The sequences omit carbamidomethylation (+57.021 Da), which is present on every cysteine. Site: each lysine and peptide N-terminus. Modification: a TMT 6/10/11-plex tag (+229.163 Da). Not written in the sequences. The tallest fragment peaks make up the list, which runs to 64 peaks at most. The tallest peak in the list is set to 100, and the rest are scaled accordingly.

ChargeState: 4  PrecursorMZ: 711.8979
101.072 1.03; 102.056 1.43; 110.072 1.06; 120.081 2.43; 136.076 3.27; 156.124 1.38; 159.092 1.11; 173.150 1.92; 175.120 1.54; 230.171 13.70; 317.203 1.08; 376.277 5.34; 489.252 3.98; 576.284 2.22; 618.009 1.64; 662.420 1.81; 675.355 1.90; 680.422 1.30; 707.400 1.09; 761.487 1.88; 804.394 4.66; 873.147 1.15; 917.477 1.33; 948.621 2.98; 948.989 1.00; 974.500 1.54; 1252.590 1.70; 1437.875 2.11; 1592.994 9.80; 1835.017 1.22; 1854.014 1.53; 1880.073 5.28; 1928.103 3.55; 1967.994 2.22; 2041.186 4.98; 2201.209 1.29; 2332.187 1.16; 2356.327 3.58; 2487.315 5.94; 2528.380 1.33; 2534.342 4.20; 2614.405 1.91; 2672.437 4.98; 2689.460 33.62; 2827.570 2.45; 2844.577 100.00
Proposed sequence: SGDSVELGYDKASEAVVFRK - 99%
PTMs: only the fixed ones | Theoretical neutral mass: 2843.5638 Da | Precursor mass error: -0.4 ppm | Explained intensity: 70% | Cleavages seen: 11 of 19 | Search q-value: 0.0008 | From protein: ATP-dependent Clp protease ATP-binding subunit (clpC2, Q0K1F3) | Protein positions: 872-891 | Observed mass: 2843.562 Da
Marked peaks:
  2844.58 precursor
  230.17 whole tag
  1592.99 y10
  376.28 y1
  2041.19 y14
  804.39 b6
  489.25 b3
  2356.33 y17
  1928.10 y13
  136.08 imm Y
  948.62 y6
  120.08 imm F
  1967.99 b15
  576.28 b4
  675.36 b5
  761.49 y4-NH3
  662.42 y3-NH3
  1252.59 b10
  974.50 b8
  102.06 imm E
  917.48 b7
  2528.38 y19
  707.40 precursor-H2O^4+
  317.20 b1
  948.99 b14^2+

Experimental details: Sample source (organism): Cupriavidus necator H16. Sample conditions: strain: H16; material: cells. Cleavage enzyme: trypsin. Instrument for these spectra: Q Exactive. The software merged each recognised isotope cluster into one peak at charge 1.